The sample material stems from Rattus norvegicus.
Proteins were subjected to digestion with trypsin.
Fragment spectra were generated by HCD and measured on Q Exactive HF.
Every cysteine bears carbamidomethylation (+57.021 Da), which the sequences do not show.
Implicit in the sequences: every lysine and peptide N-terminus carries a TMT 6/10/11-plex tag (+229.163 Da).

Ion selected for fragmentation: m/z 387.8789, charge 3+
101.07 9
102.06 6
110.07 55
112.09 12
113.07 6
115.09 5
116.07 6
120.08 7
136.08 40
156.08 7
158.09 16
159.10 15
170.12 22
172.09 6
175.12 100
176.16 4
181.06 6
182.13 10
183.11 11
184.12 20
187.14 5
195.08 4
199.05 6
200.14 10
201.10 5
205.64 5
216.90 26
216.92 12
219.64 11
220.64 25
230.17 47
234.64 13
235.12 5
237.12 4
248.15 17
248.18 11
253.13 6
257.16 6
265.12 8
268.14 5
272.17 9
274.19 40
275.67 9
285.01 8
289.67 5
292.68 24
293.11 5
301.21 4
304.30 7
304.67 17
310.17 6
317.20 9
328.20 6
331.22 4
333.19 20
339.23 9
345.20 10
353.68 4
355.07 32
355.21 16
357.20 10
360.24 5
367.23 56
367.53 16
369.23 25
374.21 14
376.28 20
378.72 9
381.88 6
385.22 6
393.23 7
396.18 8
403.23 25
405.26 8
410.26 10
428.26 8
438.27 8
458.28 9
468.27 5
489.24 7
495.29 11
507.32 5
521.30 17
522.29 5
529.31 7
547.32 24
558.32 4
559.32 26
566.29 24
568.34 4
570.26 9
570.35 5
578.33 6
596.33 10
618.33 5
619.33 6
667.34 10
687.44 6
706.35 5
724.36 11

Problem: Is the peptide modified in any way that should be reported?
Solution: Negative.

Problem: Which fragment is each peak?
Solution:
102.06  imm E
110.07  imm H
112.09  imm R-NH3
136.08  imm Y
158.09  y1-NH3
175.12  y1
184.12  b1(2+)
219.64  b2(2+)
230.17  whole tag
248.15  b3(2+)
257.16  y2-NH3
274.19  y2
289.67  b4-H2O(2+)
339.23  a1
353.68  y6-H2O(2+)
367.23  b1
381.88  precursor-H2O(3+)
385.22  y3-H2O
403.23  y3
438.27  b2
495.29  b3
566.29  y4
568.34  a4
578.33  b4-H2O
596.33  b4
667.34  y5
706.35  y6-H2O
724.36  y6

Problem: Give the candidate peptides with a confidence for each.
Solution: HAGTYEVR
Certainty: 99%
Could also be: none

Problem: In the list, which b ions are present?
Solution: b1, b2, b3 and b4.

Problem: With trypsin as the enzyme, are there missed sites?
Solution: None were missed.

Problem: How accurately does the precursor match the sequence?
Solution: The theoretical m/z is 387.8786, which gives an error of +0.7 ppm.